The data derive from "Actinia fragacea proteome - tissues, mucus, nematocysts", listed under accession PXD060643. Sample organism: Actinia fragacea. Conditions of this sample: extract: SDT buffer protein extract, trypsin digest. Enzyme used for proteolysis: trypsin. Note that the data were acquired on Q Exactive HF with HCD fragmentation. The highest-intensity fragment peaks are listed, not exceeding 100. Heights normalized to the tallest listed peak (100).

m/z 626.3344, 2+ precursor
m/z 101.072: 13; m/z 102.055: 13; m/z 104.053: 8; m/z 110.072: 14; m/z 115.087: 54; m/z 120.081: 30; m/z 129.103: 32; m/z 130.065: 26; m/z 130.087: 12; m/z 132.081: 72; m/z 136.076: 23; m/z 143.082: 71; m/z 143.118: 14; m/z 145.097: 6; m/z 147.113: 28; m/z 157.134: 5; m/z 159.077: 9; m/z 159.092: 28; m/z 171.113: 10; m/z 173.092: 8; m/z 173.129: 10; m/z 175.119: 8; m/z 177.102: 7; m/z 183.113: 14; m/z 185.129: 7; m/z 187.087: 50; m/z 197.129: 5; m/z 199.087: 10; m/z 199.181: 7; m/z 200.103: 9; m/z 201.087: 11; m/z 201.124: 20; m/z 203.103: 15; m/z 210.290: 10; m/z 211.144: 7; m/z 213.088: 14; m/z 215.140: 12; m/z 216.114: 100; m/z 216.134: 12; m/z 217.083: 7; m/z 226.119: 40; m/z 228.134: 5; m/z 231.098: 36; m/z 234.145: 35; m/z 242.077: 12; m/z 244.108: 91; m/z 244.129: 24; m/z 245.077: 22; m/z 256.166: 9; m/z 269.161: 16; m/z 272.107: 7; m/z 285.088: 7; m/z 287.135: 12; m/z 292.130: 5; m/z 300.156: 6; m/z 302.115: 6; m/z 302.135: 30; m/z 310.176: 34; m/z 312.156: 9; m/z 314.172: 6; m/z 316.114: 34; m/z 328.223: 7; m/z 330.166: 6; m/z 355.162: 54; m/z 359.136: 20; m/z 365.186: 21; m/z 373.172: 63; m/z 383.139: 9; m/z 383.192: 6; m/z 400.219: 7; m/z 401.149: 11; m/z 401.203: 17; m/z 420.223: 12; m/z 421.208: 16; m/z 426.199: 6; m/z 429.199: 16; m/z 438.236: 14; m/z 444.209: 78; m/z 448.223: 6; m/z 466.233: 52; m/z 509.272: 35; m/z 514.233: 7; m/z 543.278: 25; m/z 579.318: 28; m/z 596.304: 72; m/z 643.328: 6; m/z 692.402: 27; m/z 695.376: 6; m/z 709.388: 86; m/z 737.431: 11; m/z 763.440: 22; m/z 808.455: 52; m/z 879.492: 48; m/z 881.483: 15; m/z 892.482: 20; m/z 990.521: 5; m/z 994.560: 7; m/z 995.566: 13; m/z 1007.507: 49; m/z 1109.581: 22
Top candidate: [Carbamyl]-VTEAVLSAQYK (probable, 90%)
Calculated monoisotopic mass: 1250.6507 Da
Precursor mass error: +2.9 ppm
Matched intensity: 45%
Neutral mass: 1250.654 Da
Assignments:
- 147.113: y1
- 310.176: y2
- 438.236: y3
- 509.272: y4
- 596.304: y5
- 709.388: y6
- 808.455: y7
- 879.492: y8
- 1109.581: y10
- 143.082: b1
- 244.129: b2
- 373.172: b3
- 444.209: b4
- 543.278: b5
- 129.103: y1-H2O
- 130.087: y1-NH3
- 420.223: y3-H2O
- 421.208: y3-NH3
- 990.521: y9-H2O
- 226.119: b2-H2O
- 355.162: b3-H2O
- 426.199: b4-H2O
- 115.087: a1
- 216.134: a2
- 287.135: SAQ internal
- 300.156: EAV internal
- 302.135: TEA internal
- 400.219: LSAQ internal
- 401.203: TEAV internal
- 101.072: imm Q
- 102.055: imm E
- 136.076: imm Y